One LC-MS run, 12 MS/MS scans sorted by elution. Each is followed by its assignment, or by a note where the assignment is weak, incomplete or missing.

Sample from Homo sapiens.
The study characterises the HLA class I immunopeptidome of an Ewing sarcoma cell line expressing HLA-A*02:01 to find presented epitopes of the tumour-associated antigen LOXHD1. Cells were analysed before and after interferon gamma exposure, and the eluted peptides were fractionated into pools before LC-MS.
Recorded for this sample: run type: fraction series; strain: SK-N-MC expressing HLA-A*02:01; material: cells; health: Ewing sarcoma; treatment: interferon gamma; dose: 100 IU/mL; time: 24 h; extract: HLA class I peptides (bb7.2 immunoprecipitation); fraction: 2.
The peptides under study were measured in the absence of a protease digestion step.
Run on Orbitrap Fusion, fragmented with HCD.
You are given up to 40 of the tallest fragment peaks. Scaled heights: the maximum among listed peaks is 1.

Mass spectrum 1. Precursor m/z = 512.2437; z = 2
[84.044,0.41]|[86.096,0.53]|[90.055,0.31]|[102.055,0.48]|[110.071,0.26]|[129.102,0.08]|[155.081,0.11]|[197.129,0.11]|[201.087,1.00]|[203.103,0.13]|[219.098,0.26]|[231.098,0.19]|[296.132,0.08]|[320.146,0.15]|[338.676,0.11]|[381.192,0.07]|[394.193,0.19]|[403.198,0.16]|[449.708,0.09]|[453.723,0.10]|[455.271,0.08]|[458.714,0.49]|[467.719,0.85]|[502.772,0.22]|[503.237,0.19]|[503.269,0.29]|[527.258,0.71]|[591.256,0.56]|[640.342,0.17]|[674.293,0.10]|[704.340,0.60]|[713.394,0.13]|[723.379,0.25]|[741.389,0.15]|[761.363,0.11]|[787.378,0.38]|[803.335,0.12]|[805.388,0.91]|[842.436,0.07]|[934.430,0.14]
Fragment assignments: y_1 at 90.06, y_2 at 219.10, y_3 at 320.15, b_5 at 591.26, b_5++ at 296.13, b_6 at 704.34, b_7 at 805.39, b_7++ at 403.20, b_8 at 934.43, b_8++ at 467.72, y_2-H2O at 201.09, b_2-CH4SO at 155.08, b_5-CH4SO at 527.26, b_6-CH4SO at 640.34, b_7-CH4SO at 741.39, b_7-H2O at 787.38, b_7-H2O++ at 394.19, b_8-H2O++ at 458.71, p-H2O++ at 503.24, int TE-CO at 203.10, int TE at 231.10, E-H2O immonium at 84.04, L/I immonium at 86.10, E immonium at 102.06
Best candidate: AM(ox)RTDLTEA
Probability: 0.85
Lower-ranked matches: nothing close
Formula: C40H70N12O17S | Calculated monoisotopic mass: 1022.4703 Da | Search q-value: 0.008 | Protein's organism: Homo sapiens

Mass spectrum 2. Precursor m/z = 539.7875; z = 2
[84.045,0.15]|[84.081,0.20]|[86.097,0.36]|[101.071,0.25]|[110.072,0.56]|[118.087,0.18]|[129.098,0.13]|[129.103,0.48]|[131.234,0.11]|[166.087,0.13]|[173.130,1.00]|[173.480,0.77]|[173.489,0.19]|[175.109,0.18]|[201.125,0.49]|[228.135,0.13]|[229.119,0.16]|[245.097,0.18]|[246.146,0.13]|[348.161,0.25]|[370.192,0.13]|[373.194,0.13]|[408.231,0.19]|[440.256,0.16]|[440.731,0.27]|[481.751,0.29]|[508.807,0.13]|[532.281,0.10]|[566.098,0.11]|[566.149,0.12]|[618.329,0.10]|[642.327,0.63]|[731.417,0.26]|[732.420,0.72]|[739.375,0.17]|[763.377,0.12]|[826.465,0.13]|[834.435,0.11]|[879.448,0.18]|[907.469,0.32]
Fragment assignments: y_1 at 118.09, y_2 at 175.11, y_3 at 246.15, y_6 at 618.33, y_7 at 731.42, b_2 at 201.13, b_3 at 348.16, y_3-H2O at 228.14, a_2 at 173.13, int LQM at 373.19, Q-NH3 immonium at 84.05, L/I immonium at 86.10, Q immonium at 101.07
Best candidate: SLM(ox)LLQMAGV
Probability: 0.90
Lower-ranked matches: nothing close
Formula: C46H83N11O14S2 | Calculated monoisotopic mass: 1077.5562 Da | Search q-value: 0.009 | Protein's organism: Homo sapiens

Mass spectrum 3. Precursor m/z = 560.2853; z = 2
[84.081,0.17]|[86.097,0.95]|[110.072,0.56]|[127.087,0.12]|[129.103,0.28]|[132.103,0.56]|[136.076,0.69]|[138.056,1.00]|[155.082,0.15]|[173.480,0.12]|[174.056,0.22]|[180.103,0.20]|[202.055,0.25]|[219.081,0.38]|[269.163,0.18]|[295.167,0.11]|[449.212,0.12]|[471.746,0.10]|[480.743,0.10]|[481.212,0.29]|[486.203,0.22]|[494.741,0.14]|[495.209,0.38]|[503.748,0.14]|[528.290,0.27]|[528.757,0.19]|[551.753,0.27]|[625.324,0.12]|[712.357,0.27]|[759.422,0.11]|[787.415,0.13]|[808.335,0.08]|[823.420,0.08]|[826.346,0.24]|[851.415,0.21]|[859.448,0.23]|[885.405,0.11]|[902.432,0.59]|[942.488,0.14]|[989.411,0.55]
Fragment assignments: y_1 at 132.10, y_2 at 269.16, y_7 at 859.45, y_8++ at 503.75, b_7 at 851.42, b_8++ at 494.74, y_8-CH4SO at 942.49, y_8-CH4SO++ at 471.75, b_7-CH4SO at 787.42, a_7 at 823.42, p-CH4SO++ at 528.29, L/I immonium at 86.10, H immonium at 110.07
Best candidate: IM(ox)ADRTFHL
Probability: 0.65
Lower-ranked matches: nothing close

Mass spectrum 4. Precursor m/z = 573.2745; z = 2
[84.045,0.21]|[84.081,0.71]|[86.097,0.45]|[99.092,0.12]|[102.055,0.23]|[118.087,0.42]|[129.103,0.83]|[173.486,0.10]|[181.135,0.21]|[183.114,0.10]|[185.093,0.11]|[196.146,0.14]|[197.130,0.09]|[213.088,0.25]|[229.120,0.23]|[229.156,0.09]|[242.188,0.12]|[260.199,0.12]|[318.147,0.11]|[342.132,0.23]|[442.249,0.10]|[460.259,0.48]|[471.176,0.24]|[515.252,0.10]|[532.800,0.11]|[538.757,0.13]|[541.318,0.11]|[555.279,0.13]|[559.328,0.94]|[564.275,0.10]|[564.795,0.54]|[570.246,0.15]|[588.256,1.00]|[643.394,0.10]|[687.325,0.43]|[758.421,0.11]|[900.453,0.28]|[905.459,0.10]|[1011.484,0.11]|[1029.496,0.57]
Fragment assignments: none
Best candidate: unassigned

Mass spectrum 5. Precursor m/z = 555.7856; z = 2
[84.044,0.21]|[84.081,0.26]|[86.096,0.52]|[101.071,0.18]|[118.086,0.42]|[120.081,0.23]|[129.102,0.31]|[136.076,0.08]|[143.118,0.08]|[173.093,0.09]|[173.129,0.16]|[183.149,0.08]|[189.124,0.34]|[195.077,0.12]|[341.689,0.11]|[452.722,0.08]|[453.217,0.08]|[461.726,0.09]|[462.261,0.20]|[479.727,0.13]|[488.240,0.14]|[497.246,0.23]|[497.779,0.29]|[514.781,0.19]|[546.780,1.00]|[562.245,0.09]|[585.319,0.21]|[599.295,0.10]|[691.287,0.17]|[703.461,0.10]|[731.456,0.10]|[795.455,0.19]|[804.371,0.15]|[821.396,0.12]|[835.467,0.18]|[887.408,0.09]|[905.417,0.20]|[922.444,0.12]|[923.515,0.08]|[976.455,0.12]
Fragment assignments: y_1 at 118.09, y_2 at 189.12, y_7 at 835.47, b_6 at 821.40, b_7 at 922.44, b_7++ at 461.73, b_8++ at 497.25, b_4-NH3 at 562.25, b_5-NH3 at 691.29, b_6-NH3 at 804.37, b_7-NH3 at 905.42, b_7-H2O++ at 452.72, b_7-NH3++ at 453.22, b_8-NH3 at 976.46, b_8-H2O++ at 488.24, a_1 at 101.07, p-H2O++ at 546.78, int TA at 173.09, E-H2O immonium at 84.04, L/I immonium at 86.10, F immonium at 120.08
Best candidate: QM(ox)FRELTAV
Probability: 0.85
Lower-ranked matches: nothing close
Formula: C48H79N13O15S | Calculated monoisotopic mass: 1109.5539 Da | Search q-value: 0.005 | Protein's organism: Homo sapiens

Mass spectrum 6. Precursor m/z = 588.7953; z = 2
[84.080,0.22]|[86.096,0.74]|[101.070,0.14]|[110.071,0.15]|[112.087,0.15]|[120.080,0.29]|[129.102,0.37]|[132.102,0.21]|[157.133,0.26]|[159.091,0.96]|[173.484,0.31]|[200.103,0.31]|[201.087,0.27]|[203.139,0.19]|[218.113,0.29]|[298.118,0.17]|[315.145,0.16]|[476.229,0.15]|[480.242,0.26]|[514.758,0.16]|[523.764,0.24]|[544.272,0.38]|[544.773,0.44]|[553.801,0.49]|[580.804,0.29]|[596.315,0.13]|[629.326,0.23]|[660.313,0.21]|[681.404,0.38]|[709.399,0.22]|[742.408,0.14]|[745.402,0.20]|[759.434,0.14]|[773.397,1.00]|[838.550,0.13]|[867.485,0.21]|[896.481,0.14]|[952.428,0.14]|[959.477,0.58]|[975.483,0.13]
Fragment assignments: none
Best candidate: no peptide assigned

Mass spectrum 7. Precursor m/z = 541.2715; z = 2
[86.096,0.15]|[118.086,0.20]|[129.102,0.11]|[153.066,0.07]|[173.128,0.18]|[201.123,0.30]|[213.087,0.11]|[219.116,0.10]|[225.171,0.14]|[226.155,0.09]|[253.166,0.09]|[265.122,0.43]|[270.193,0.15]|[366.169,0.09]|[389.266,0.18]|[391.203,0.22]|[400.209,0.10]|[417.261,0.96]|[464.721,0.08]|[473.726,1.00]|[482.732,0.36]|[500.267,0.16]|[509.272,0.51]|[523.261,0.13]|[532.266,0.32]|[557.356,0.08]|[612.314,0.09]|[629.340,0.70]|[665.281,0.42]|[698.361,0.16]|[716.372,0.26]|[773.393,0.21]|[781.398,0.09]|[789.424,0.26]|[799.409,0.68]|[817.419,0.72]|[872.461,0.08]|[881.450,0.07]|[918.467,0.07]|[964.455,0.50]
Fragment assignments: y_2 at 265.12, y_3 at 366.17, y_6 at 665.28, b_3 at 417.26, b_6 at 716.37, b_7 at 817.42, y_2-CH4SO at 201.12, b_6-H2O at 698.36, b_7-H2O at 799.41, b_7-H2O++ at 400.21, a_3 at 389.27, a_7 at 789.42, p-CH4SO++ at 509.27, p-H2O++ at 532.27, int LR at 270.19, L/I immonium at 86.10
Best candidate: FLRPSDTVM(ox)
Probability: 0.65
Lower-ranked matches: nothing close

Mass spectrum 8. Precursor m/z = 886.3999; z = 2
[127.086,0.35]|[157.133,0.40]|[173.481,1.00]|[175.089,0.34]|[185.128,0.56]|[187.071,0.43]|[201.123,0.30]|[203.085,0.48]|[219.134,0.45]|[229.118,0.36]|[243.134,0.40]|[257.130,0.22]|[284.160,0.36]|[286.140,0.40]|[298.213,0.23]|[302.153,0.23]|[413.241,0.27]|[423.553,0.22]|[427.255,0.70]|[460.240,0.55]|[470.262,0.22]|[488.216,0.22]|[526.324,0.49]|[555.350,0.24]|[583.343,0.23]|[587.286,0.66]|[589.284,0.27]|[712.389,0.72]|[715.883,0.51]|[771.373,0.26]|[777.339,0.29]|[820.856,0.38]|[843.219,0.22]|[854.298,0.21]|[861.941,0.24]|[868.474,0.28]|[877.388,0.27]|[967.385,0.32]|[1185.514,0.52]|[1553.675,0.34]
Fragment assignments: y_2 at 219.13, y_6 at 771.37, b_2 at 229.12, b_3 at 286.14, b_14 at 1553.68, a_2 at 201.12
Best candidate: LDGDLTSDPSYFQNVT
Probability: 0.25
Lower-ranked matches: nothing close

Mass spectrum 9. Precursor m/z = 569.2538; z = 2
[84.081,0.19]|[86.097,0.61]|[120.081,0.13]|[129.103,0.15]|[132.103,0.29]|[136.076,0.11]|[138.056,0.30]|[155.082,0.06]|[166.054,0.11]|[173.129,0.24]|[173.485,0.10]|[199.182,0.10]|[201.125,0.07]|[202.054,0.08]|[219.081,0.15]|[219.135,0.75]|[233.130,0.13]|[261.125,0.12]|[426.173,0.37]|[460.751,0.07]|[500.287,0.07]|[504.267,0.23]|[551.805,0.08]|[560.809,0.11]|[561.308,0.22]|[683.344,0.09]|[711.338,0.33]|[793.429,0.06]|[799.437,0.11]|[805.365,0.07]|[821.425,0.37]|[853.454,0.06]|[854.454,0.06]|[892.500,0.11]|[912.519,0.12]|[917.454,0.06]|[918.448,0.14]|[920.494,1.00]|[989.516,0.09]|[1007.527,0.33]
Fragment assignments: none
Best candidate: unassigned

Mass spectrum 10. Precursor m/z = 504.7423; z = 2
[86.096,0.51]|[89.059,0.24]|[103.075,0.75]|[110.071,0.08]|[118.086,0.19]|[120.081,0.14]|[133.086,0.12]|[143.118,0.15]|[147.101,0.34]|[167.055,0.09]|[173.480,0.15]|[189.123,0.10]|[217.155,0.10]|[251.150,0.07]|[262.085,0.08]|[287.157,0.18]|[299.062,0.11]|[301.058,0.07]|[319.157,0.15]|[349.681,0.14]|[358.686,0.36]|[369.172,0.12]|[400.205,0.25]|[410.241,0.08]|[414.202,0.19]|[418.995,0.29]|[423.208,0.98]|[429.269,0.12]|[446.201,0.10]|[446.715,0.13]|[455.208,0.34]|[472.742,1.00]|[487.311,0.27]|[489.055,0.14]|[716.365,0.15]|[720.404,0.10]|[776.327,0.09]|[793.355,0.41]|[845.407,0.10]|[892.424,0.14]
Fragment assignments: none
Best candidate: unidentified

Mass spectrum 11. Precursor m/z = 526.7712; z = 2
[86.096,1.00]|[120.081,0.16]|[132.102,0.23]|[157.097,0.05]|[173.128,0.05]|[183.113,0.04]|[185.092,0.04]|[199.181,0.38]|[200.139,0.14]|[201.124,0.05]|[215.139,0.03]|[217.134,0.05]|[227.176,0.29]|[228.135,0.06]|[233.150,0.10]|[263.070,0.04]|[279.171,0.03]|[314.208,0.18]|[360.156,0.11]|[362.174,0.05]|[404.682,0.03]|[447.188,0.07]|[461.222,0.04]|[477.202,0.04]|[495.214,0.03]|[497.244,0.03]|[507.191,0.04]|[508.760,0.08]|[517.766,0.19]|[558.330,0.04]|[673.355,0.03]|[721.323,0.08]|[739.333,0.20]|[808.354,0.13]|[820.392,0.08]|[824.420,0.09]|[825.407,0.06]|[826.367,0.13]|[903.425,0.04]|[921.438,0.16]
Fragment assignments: y_1 at 132.10, y_2 at 233.15, b_2 at 201.12, b_4 at 447.19, b_7 at 820.39, b_8 at 921.44, y_2-H2O at 215.14, b_2-H2O at 183.11, b_8-H2O at 903.43, a_2 at 173.13, p-H2O++ at 517.77, int LMD at 360.16, L/I immonium at 86.10
Best candidate: SLMDIYPTL
Probability: 0.70
Lower-ranked matches: LLWYDETL (prob. 0.05)
More than one sequence is compatible with the scan.

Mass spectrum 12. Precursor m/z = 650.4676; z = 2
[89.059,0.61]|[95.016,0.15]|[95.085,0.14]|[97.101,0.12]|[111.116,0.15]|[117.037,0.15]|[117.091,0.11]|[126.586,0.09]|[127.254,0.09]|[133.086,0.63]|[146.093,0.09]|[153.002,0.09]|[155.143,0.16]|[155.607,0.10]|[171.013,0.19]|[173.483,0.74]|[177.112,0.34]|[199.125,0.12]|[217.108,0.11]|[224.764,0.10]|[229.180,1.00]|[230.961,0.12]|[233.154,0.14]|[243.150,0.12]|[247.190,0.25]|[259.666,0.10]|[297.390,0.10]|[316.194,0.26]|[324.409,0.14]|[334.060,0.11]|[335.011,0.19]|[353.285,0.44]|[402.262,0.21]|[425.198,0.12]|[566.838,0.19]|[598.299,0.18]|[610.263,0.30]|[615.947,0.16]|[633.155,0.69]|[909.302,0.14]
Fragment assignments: none
Best candidate: no confident match